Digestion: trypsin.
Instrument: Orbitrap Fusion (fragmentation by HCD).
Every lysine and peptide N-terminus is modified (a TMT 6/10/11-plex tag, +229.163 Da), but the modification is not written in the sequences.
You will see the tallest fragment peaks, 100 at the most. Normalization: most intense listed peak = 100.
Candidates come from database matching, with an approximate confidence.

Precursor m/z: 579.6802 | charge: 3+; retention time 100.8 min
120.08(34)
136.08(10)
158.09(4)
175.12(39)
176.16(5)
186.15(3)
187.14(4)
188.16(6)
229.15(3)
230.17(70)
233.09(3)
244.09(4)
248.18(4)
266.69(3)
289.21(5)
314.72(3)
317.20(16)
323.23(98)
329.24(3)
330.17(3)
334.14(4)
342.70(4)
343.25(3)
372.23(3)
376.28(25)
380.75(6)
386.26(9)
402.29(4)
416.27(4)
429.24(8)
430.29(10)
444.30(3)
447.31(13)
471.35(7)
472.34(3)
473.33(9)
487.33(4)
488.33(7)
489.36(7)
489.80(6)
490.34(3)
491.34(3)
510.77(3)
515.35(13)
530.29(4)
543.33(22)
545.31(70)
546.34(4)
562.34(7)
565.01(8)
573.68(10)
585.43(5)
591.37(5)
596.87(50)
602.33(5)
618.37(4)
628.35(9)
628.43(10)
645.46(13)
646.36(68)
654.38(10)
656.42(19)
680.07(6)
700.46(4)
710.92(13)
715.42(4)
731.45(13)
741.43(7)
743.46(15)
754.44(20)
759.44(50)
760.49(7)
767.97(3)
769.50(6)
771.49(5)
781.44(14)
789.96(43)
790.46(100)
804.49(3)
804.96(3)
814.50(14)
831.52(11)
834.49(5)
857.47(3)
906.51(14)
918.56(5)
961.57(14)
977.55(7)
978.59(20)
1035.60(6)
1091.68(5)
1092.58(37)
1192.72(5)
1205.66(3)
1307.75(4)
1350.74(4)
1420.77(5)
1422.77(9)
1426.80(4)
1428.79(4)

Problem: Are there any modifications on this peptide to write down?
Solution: No, none to report.

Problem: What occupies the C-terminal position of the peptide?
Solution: It is arginine (R).

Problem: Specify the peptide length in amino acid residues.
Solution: 11 residues in total.

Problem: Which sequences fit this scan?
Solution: SLDTIFADLKR [99%]

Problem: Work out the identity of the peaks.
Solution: y1 +R (175.12), y2(2+) +K (266.69), y3 +L (645.46), y3(2+) (323.23), y4 +D (760.49), y4(2+) (380.75), y5 +A (831.52), y5(2+) (416.27), y6 +F (978.59), y6(2+) (489.80), y7 +I (1091.68), y7(2+) (546.34), y8 +T (1192.72), y8(2+) (596.87), y9 +D (1307.75), y9(2+) (654.38), y10(2+) +L (710.92), b1 +S (317.20), b2 +L (430.29), b3 +D (545.31), b4 +T (646.36), b5 +I (759.44), b6 +F (906.51), b7 +A (977.55), b8 +D (1092.58), b9 +L (1205.66), y1-NH3 (158.09), y2-NH3 (515.35), y3-NH3 (628.43), y3-NH3(2+) (314.72), y4-NH3 (743.46), y4-NH3(2+) (372.23), y5-NH3 (814.50), y6-NH3 (961.57), b4-H2O (628.35), b5-H2O (741.43), a1 (289.21), a2 (402.29), a4 (618.37), a5 (731.45), p-H2O(3+) (573.68), internal LDT (330.17), internal FAD (334.14), internal LK (471.35), immonium F (120.08), intact tag (230.17)

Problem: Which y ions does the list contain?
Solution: y1, y2, y3, y4, y5, y6, y7, y8, y9 and y10.

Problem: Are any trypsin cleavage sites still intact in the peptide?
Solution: Uncut after K10; total 1.

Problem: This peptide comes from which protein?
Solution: Protein argonaute-2 (AGO2, Q9VUQ5), residues 870 to 880 (other genes whose proteins hold it: 1).